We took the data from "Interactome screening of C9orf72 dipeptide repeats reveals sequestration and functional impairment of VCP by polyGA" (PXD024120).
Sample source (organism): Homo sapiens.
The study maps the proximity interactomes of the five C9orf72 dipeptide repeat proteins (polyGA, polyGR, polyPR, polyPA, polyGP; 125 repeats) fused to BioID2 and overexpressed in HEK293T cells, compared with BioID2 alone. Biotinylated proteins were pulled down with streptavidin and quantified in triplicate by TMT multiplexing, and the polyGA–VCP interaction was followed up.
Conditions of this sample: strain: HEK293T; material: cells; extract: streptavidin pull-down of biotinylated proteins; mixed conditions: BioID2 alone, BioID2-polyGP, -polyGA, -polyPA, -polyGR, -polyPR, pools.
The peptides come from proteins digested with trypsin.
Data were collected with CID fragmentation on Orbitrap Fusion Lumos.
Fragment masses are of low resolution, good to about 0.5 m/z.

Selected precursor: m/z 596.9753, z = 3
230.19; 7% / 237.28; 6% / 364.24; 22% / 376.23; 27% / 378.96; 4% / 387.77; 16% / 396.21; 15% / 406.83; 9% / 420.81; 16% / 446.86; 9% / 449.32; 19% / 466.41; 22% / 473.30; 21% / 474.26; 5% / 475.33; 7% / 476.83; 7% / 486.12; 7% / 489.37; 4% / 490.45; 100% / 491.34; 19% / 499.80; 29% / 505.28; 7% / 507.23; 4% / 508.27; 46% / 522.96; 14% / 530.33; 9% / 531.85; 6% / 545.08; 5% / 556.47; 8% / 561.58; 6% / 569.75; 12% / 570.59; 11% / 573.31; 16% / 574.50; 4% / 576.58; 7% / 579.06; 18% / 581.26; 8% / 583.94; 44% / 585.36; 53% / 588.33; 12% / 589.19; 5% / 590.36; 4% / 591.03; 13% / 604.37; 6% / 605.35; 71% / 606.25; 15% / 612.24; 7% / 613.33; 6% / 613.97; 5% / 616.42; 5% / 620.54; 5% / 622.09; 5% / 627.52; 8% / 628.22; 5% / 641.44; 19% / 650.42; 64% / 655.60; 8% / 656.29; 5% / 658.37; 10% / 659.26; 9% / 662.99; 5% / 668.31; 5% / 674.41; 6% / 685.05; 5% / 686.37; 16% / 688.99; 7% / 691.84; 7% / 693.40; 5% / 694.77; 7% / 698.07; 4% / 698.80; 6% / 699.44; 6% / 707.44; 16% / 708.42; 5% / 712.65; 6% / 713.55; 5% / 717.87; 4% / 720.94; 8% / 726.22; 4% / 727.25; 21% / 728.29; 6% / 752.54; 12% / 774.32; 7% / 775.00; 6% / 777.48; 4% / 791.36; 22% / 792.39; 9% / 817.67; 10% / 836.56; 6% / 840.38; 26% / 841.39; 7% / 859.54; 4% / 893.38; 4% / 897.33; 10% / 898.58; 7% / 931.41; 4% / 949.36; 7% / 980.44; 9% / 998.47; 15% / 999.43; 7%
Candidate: (tmt)-HNMDIGTWDNK(tmt)
Reliability: 99%
Modifications: a TMT 6/10/11-plex tag on the N-terminus and a TMT 6/10/11-plex tag on K11
Formula: C72[13C]8H123N19[15N]2O23S
Mass error: +0.6 ppm
Matched intensity: 54%
Backbone bonds with an ion: 8 of 10
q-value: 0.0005
Stretches of unproven order: H1-M3
Fragment ions: b4 2+ = 364.24, y1 = 376.23, y4 2+ = 396.21, b5 2+ = 420.81, y5 2+ = 446.86, b6 2+ = 449.32, y6 2+ = 475.33, y2 = 490.45, y2 isotope = 491.34, b7 2+ = 499.80, y7 2+ = 531.85, b8-H2O 2+ = 583.94, y3-NH3 = 588.33, precursor-H2O 3+ = 591.03, y3 = 605.35, y3 isotope = 606.25, b3 = 612.24, b9-H2O 2+ = 641.44, b9 2+ = 650.42, b10 2+ = 707.44, b4 = 727.25, b4 isotope = 728.29, y4-NH3 = 774.32, y4 = 791.36, y4 isotope = 792.39, b5 = 840.38, b5 isotope = 841.39, b6 = 897.33, y6 = 949.36, b7-H2O = 980.44, b7 = 998.47, b7 isotope = 999.43